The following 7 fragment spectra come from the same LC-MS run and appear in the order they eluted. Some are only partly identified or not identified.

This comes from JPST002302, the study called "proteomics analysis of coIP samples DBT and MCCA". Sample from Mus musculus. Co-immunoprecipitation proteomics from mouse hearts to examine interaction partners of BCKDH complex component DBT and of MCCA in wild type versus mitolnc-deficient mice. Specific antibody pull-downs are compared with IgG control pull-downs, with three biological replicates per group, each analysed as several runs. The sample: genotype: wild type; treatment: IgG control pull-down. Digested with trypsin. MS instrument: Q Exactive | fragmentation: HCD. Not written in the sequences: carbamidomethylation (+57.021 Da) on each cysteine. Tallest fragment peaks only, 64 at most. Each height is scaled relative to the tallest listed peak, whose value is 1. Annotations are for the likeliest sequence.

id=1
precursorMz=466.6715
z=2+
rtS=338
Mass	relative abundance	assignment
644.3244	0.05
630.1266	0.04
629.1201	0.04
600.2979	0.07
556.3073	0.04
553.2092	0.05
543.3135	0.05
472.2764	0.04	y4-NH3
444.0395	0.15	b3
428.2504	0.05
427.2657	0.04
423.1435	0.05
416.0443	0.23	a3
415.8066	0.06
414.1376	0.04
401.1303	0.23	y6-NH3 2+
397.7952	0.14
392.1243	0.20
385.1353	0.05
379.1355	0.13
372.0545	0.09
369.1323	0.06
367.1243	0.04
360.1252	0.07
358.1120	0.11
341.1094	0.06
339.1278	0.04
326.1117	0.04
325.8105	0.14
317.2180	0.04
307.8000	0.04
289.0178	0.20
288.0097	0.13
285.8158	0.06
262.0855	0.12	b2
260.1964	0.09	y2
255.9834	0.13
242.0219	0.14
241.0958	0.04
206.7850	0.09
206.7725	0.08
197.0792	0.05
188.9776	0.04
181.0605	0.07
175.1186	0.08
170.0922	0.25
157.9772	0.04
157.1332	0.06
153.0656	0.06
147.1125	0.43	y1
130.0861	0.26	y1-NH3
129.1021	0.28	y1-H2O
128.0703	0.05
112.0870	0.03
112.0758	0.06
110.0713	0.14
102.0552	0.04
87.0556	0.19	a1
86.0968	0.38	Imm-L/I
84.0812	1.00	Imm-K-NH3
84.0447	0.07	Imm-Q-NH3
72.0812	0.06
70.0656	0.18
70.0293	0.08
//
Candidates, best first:
1. NM[Oxidation]EQTIK, carrying an iron(III) ion in place of three protons (+52.911 Da) at an undetermined site - high, 90%

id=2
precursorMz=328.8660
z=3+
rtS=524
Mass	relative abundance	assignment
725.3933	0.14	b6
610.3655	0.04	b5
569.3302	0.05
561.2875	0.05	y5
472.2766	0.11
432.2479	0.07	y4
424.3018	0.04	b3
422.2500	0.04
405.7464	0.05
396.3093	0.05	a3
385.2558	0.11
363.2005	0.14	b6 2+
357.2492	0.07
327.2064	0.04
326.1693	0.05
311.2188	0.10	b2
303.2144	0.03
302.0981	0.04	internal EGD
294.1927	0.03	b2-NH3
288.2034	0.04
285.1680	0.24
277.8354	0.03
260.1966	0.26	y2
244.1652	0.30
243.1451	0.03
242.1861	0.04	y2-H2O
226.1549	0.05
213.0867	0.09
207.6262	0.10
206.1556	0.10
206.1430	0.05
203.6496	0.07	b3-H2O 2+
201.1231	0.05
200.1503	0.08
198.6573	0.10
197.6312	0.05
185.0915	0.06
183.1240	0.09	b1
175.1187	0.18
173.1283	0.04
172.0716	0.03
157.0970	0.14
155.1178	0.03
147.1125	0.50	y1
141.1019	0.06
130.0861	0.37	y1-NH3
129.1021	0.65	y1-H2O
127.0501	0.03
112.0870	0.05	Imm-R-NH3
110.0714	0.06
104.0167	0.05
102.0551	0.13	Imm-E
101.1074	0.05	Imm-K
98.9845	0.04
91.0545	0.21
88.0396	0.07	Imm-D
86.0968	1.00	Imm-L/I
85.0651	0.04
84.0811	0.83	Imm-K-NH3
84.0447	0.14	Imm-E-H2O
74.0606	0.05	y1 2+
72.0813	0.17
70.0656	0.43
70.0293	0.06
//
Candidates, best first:
1. [Delta:H(2)C(2)]-RKLEGDLK - moderate, 80%

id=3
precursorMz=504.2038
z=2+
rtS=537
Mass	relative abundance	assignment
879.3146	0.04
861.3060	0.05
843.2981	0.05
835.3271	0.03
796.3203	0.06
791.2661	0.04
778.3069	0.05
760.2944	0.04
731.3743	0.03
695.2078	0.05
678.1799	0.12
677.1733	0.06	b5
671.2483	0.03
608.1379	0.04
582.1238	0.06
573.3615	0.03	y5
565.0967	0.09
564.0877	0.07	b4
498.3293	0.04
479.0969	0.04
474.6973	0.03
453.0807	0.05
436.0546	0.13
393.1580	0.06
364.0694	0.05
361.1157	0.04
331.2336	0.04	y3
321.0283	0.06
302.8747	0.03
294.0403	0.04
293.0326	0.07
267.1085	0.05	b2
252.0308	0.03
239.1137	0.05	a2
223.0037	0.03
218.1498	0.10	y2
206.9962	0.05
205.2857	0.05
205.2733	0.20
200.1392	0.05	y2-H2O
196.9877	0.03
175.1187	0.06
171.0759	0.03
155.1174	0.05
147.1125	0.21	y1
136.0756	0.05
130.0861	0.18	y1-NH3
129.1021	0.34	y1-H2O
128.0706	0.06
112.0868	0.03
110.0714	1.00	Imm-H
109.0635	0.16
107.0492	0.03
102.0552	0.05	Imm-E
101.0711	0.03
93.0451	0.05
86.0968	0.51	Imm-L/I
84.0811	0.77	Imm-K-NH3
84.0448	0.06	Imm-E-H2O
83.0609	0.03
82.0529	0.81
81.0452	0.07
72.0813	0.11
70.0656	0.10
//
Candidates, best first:
1. HEDELLAK, carrying an iron(III) ion in place of three protons (+52.911 Da) at an undetermined site - moderate, 75%

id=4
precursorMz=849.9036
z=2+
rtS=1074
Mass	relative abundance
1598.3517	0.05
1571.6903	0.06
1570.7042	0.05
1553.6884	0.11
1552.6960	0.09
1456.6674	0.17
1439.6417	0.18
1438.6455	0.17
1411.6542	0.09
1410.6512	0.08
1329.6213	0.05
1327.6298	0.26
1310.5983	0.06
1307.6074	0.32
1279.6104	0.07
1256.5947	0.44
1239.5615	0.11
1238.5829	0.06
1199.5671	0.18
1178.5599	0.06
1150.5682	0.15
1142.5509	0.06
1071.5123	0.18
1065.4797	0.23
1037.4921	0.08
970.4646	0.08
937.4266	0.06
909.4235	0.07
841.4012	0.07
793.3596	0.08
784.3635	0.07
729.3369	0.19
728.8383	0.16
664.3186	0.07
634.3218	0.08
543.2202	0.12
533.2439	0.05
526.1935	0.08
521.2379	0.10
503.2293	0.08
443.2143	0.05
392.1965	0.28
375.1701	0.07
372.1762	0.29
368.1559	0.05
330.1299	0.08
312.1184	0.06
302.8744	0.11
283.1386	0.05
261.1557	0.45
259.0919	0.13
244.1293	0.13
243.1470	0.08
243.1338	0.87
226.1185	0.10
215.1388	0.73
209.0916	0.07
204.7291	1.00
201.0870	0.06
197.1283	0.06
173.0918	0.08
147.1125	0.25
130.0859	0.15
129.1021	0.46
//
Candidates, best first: no reliable match

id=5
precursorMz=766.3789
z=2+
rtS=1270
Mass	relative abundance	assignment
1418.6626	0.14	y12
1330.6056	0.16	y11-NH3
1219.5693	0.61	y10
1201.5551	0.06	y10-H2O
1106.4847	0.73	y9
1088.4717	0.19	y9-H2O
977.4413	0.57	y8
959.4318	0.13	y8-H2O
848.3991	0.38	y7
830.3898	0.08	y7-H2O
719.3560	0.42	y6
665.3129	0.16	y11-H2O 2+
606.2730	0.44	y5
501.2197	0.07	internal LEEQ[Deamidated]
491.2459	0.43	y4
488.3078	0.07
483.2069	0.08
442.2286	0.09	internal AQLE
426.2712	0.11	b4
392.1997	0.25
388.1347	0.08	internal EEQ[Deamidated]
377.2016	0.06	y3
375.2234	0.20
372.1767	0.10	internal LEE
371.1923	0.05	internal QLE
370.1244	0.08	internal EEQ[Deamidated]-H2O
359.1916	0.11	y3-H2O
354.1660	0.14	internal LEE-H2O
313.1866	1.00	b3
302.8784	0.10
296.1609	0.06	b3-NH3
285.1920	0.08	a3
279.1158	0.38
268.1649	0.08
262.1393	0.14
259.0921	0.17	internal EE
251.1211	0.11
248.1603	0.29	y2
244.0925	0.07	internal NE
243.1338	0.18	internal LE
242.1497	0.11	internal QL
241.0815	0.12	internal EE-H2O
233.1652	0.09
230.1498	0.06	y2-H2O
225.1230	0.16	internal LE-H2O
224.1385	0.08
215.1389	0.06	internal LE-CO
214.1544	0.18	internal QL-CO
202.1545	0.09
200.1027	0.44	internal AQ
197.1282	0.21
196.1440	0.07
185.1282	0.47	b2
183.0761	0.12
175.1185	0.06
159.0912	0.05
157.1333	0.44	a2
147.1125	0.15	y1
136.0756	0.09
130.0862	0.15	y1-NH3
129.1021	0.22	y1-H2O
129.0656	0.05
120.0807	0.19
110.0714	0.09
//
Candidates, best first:
1. IAQLEEQ[Deamidated]LDNETK - very high, 99%
Mass error: +1.2 ppm | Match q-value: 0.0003 | Protein match: Myosin-9 (Myh9, Q8VDD5) | Position in protein: 1816-1828

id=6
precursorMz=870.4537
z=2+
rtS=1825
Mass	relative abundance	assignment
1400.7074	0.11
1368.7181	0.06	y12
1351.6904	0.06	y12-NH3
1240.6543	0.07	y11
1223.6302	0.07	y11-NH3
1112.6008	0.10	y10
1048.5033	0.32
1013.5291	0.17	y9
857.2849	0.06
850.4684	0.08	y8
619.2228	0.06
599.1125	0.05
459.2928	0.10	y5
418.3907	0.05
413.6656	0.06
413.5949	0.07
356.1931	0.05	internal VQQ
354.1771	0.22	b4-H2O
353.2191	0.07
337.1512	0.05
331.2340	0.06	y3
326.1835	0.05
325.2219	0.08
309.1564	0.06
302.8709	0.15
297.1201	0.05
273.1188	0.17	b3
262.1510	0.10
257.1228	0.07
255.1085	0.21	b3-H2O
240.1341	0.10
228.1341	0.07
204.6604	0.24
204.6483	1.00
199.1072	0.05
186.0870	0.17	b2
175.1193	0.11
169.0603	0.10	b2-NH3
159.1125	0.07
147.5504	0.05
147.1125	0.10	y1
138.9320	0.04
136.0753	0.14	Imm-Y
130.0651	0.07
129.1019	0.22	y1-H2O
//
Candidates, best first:
1. GQSVQQVYYS[Formyl]IGALAK - high, 85%
Mass error: +2.2 ppm | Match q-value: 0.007 | Protein match: Myosin-6 (Myh6, Q02566) | Position in protein: 415-430

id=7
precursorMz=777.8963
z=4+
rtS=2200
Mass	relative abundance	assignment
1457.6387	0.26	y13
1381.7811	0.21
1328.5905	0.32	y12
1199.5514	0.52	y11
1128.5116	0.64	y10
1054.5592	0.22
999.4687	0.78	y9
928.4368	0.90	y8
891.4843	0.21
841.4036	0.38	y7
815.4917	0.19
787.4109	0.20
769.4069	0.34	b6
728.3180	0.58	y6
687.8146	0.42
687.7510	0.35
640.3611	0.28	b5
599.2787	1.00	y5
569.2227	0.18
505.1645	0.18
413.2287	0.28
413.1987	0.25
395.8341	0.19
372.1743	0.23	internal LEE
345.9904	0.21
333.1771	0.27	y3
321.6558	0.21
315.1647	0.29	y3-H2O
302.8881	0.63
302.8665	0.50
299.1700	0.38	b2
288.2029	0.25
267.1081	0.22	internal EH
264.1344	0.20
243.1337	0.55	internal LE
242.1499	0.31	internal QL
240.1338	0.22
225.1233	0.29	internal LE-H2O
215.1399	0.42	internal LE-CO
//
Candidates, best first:
1. [Acetyl]-KQLEVEKLELQSALEEAEASLEHEEGK - high, 85%
Mass error: +1.6 ppm | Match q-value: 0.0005 | Protein match: Myosin-6 (Myh6, Q02566) | Position in protein: 1533-1559